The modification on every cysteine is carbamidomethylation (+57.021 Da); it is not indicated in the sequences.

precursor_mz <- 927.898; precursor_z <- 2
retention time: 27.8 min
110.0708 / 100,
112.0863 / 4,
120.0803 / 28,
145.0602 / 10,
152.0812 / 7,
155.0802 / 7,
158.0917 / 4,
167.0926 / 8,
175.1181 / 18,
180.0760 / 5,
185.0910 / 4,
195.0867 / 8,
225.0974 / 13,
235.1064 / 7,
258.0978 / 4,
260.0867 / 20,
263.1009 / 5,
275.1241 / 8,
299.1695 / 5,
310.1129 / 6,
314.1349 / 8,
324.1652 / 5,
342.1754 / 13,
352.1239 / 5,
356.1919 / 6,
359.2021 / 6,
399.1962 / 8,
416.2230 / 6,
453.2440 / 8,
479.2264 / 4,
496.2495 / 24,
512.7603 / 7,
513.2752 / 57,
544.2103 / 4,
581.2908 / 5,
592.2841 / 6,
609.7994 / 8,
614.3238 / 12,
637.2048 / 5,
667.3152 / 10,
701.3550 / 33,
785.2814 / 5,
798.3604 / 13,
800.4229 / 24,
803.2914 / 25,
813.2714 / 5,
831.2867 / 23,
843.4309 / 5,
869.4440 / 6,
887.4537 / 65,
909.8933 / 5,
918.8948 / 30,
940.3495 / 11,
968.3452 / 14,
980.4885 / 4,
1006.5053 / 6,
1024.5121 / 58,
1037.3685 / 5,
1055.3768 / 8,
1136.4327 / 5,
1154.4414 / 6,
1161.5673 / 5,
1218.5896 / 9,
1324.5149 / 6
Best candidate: SGDFDDGHHSVSTPGPSR (confidence 0.99)
Mods: none
Theoretical neutral mass: 1853.7929 Da
Explained intensity: 90%
Backbone bonds with an ion: 14 of 17
Species: Homo sapiens
Neutral mass: 1853.781 Da
Peptide ends: one end was not made by the enzyme
Matched peaks:
110.0708 / 100 = immonium H,
112.0863 / 4 = immonium R-NH3,
120.0803 / 28 = immonium F,
145.0602 / 10 = b2,
152.0812 / 7 = ?,
155.0802 / 7 = internal PG,
158.0917 / 4 = y1-NH3,
167.0926 / 8 = internal GH-CO,
175.1181 / 18 = y1,
180.0760 / 5 = ?,
185.0910 / 4 = internal PS,
195.0867 / 8 = internal GH,
225.0974 / 13 = internal HS,
235.1064 / 7 = internal DF-CO,
258.0978 / 4 = ?,
260.0867 / 20 = b3,
263.1009 / 5 = internal DF,
275.1241 / 8 = internal HH,
299.1695 / 5 = ?,
310.1129 / 6 = internal DGH,
314.1349 / 8 = ?,
324.1652 / 5 = internal HSV,
342.1754 / 13 = y3-NH3,
352.1239 / 5 = ?,
356.1919 / 6 = ?,
359.2021 / 6 = y3,
399.1962 / 8 = y4-NH3,
416.2230 / 6 = y4,
453.2440 / 8 = ?,
479.2264 / 4 = ?,
496.2495 / 24 = y5-NH3,
512.7603 / 7 = y10²⁺,
513.2752 / 57 = y5,
544.2103 / 4 = ?,
581.2908 / 5 = y11²⁺,
592.2841 / 6 = ?,
609.7994 / 8 = y12²⁺,
614.3238 / 12 = y6,
637.2048 / 5 = b6,
667.3152 / 10 = y13²⁺,
701.3550 / 33 = y7,
785.2814 / 5 = ?,
798.3604 / 13 = y15²⁺,
800.4229 / 24 = y8,
803.2914 / 25 = a8,
813.2714 / 5 = b8-H2O,
831.2867 / 23 = b8,
843.4309 / 5 = ?,
869.4440 / 6 = y9-H2O,
887.4537 / 65 = y9,
909.8933 / 5 = ?,
918.8948 / 30 = precursor-H2O²⁺,
940.3495 / 11 = a9,
968.3452 / 14 = b9,
980.4885 / 4 = ?,
1006.5053 / 6 = y10-H2O,
1024.5121 / 58 = y10,
1037.3685 / 5 = b10-H2O,
1055.3768 / 8 = b10,
1136.4327 / 5 = b11-H2O,
1154.4414 / 6 = b11,
1161.5673 / 5 = y11,
1218.5896 / 9 = y12,
1324.5149 / 6 = b13-H2O

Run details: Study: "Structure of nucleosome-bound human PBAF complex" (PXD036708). Sample source (organism): Homo sapiens. The sample: strain: Expi293F; material: purified recombinant PBAF complex bound to acetylated nucleosome; treatment: DSS cross-linking with ADP-BeF3. Protease: trypsin. Spectra from Q Exactive, fragmentation method HCD.